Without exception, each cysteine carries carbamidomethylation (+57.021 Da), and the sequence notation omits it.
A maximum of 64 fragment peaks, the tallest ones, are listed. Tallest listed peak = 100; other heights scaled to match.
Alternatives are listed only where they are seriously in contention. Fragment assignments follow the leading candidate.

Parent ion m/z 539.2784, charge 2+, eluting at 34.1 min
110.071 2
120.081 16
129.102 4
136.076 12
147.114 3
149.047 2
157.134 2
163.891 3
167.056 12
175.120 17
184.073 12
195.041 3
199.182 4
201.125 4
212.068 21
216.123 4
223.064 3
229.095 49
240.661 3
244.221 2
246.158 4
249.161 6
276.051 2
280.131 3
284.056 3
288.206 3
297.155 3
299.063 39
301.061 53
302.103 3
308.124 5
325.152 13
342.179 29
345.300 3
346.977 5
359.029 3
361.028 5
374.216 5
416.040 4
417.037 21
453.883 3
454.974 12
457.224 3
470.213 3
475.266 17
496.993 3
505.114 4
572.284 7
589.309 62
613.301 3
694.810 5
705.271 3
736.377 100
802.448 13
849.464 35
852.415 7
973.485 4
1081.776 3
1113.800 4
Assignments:
175.120: y1 +R
246.158: y2 +A
374.216: y3 +Q
475.266: y4 +T
589.309: y5 +N
736.377: y6 +F
849.464: y7 +L
229.095: b2 +NN
342.179: b3 +L
572.284: y5-NH3
212.068: b2-NH3
325.152: b3-NH3
120.081: Imm-F
Leading candidate: NNLFNTQAR
P(correct): 0.99
Modifications: none
Theoretical neutral mass: 1076.5363 Da
Explained intensity: 55%
Bond coverage: 7 of 8
Protein match: Sphingomyelin phosphodiesterase 3 (SMPD3, Q9NY59)
Organism: Homo sapiens

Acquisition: Taxon: Homo sapiens. Fragmentation mode: HCD.